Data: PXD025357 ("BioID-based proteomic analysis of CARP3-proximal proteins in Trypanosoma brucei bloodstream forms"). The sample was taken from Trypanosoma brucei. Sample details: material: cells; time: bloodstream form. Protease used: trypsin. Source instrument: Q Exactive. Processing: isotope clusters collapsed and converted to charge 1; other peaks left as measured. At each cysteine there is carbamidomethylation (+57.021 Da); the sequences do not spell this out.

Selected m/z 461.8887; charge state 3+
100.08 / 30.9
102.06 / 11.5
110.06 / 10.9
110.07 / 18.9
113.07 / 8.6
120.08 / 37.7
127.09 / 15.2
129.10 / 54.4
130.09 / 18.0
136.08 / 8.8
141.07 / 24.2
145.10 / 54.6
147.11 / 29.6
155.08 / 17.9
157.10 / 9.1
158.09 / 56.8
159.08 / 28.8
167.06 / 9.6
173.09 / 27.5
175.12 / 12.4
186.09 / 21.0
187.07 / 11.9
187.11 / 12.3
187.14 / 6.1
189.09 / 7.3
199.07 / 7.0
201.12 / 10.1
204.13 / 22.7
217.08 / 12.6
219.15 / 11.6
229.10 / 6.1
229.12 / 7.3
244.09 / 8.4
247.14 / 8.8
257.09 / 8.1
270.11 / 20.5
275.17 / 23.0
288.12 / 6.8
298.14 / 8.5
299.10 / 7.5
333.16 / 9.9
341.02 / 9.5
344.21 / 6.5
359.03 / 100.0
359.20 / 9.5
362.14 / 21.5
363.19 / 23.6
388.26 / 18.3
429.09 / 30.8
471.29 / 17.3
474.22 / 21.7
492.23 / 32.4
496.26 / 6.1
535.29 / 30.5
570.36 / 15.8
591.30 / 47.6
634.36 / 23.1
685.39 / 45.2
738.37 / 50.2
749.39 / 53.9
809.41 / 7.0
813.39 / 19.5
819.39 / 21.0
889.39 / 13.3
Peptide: DAGVEVSTEHSPR
Est. probability: 90%
Modified residues: none | Calculated mass: 1382.6426 Da | Precursor mass error: +1.2 ppm | Backbone bonds with an ion: 6 of 12 | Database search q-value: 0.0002
Matched peaks:
102.06	immonium E
110.07	immonium H
158.09	y1-NH3+
159.08	a2+
175.12	y1+
187.07	b2+
244.09	b3+
359.20	y3+
496.26	y4+
813.39	y7+